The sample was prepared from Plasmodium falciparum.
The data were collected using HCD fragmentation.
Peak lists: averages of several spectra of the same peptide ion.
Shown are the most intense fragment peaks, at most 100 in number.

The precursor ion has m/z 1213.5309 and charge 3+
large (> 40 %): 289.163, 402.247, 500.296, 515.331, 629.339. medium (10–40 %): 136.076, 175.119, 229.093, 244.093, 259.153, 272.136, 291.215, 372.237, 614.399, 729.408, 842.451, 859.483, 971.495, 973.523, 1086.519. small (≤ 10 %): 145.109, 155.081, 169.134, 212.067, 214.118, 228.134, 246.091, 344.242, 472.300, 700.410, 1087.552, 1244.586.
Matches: {"[iTRAQ4plex]-NIQEVNEDTGPVNEQS[Phospho]DDDNNNNMNVIINR": "85%", "[iTRAQ4plex]-NIQEVNEDT[Phospho]GPVNEQSDDDNNNNMNVIINR": "10%"}
Localization is not certain.
Modified residues: an iTRAQ 4-plex tag on the N-terminus and phosphorylation on S16
Elemental formula: C139[13C]3H229N45[15N]O62PS
Bonds covered: 15 of 29
Residues the ladder does not order: V5-N6, T9-G10, P11-N22, M24-N25
Peaks accounted for for the first candidate:
* 145.109 = intact tag
* 155.081 = internal GP
* 175.119 = y1
* 214.118 = internal VN
* 228.134 = internal IN
* 229.093 = internal NN
* 244.093 = internal NE
* 246.091 = internal NM
* 259.153 = b1
* 272.136 = y2-NH3
* 289.163 = y2
* 344.242 = a2
* 372.237 = b2
* 402.247 = y3
* 472.300 = a3
* 500.296 = b3
* 515.331 = y4
* 614.399 = y5
* 629.339 = b4
* 842.451 = b6
* 859.483 = y7
* 971.495 = b7
* 973.523 = y8
* 1086.519 = b8
* 1244.586 = b10